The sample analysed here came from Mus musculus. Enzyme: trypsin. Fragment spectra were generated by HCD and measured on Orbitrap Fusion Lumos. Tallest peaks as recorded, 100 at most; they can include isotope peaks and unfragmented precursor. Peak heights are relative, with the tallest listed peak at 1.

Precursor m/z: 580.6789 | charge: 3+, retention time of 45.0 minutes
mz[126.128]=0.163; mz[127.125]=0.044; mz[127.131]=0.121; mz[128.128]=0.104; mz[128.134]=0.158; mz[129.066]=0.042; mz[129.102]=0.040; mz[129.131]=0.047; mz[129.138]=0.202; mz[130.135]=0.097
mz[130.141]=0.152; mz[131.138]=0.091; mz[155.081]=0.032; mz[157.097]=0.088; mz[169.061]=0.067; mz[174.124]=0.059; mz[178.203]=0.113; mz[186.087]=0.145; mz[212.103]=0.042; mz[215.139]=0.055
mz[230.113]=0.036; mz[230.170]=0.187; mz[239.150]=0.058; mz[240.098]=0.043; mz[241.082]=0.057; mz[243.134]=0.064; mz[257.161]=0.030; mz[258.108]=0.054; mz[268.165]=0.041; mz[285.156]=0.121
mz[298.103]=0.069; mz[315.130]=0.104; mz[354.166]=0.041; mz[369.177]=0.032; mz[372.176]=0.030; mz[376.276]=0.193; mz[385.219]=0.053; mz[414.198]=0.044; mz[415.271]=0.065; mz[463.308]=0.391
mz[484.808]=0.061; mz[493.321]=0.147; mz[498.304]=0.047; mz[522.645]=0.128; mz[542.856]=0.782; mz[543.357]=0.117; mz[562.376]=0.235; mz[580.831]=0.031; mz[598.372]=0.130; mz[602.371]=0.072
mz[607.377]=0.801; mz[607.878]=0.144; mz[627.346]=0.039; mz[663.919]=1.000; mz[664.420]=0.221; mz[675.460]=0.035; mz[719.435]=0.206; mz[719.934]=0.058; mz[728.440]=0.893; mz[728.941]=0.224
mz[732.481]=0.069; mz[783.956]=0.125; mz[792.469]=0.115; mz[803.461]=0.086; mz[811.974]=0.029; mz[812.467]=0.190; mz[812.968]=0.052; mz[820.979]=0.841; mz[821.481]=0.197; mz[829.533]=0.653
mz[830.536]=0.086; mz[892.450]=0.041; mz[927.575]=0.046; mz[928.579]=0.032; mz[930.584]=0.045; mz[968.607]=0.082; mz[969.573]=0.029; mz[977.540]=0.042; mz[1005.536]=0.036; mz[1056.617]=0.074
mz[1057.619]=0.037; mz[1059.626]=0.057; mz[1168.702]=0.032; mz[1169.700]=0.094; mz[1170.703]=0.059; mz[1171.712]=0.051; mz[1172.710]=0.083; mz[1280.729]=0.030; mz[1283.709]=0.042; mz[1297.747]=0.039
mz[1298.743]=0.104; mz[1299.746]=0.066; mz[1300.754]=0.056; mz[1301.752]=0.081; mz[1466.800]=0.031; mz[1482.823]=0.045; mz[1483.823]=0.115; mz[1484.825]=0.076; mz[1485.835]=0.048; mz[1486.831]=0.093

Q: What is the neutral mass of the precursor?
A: Result 1739.015 Da; calc: (m/z − 1.00728) × 3.

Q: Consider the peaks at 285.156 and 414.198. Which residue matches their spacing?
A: A gap of 129.042 fits glutamate (E), residue mass 129.043.

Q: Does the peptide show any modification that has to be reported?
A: Yes, the following: a TMT 6/10/11-plex tag on K14.

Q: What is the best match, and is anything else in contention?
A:
  VGQEIEVRPGIVSK[TMT6plex] - 99%

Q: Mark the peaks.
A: {"663.919": "y10²⁺", "728.440": "y11²⁺", "820.979": "y13²⁺", "607.377": "y9²⁺", "542.856": "y8²⁺", "829.533": "y6", "463.308": "y2", "562.376": "y3", "728.941": "y11²⁺+i", "664.420": "y10²⁺+i", "719.435": "y11-H2O²⁺", "129.138": "reporter ion", "821.481": "y13²⁺+i", "376.276": "y1", "812.467": "y13-NH3²⁺", "230.170": "cleaved tag", "126.128": "reporter ion", "128.134": "reporter ion", "130.141": "reporter ion", "493.321": "y7²⁺", "186.087": "int GQ", "607.878": "y9²⁺+i", "598.372": "y9-H2O²⁺", "783.956": "y12-NH3²⁺", "285.156": "b3", "127.131": "reporter ion", "543.357": "y8²⁺+i", "792.469": "y12²⁺", "315.130": "int GQE", "128.128": "reporter ion", "130.135": "reporter ion", "131.138": "reporter ion", "157.097": "b2", "830.536": "y6+i", "968.607": "y7-NH3", "732.481": "y5", "415.271": "y6²⁺", "243.134": "int EI", "484.808": "y7-NH3²⁺", "719.934": "y11-H2O²⁺+i", "215.139": "int EI-CO", "258.108": "int QE", "385.219": "int EVR", "812.968": "y13-NH3²⁺+i", "498.304": "int IEVR", "129.131": "reporter ion", "414.198": "b4", "127.125": "reporter ion", "240.098": "int QE-H2O", "268.165": "int PGI", "354.166": "int EIE-H2O", "230.113": "int QE-CO", "675.460": "y4", "155.081": "int PG", "372.176": "int EIE", "257.161": "a3", "811.974": "y13-H2O²⁺"}

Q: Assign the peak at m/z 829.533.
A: m/z 829.533 is assigned as y6, that is, the last 6 residues (PGIVSK), charge 1+.

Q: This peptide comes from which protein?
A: Eukaryotic translation initiation factor 2 subunit 3, X-linked (Eif2s3x, Q9Z0N1), residues 290 to 303 (other genes whose proteins hold it: 1).

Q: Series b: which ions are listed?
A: b2, b3 and b4.

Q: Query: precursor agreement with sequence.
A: The calculated m/z equals 580.6788; accordingly, the error equals +0.3 ppm.